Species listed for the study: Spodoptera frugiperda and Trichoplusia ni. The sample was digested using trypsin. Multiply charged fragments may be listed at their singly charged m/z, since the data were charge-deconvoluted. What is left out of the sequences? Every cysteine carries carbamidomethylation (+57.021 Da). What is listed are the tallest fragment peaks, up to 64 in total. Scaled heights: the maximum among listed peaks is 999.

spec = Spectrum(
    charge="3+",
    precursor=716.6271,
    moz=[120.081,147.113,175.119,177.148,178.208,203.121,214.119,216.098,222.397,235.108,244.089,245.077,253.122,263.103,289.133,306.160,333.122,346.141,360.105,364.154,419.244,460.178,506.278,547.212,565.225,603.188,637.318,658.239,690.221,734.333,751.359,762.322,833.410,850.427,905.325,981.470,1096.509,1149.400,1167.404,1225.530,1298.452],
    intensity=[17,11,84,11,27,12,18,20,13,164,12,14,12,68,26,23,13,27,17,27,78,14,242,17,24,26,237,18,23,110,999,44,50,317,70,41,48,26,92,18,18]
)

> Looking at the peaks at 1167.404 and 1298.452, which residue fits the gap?
For a gap of 131.048, the match is methionine (M), with residue mass 131.040.

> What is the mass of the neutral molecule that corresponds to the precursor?
Result 2146.859 Da; calc: (m/z − 1.00728) × 3.

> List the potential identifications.
DFTNSQDDEDMVNMSLMR
Match confidence: 99%

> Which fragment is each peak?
{"imm(F)": 120.081, "y1": 175.119, "internal VN": 214.119, "internal TN": 216.098, "a2": 235.108, "internal DE": 245.077, "b2": 263.103, "y2-NH3": 289.133, "y2": 306.160, "internal NMS": 333.122, "b3-H2O": 346.141, "internal DDE": 360.105, "b3": 364.154, "y3": 419.244, "b4-H2O": 460.178, "y4": 506.278, "b5-H2O": 547.212, "b5": 565.225, "y5": 637.318, "y6-NH3": 734.333, "y6": 751.359, "y7-NH3": 833.410, "y7": 850.427, "b8-H2O": 905.325, "y8": 981.470, "y9": 1096.509, "b10-H2O": 1149.400, "b10": 1167.404, "y10": 1225.530, "b11": 1298.452}

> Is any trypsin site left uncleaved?
No, none.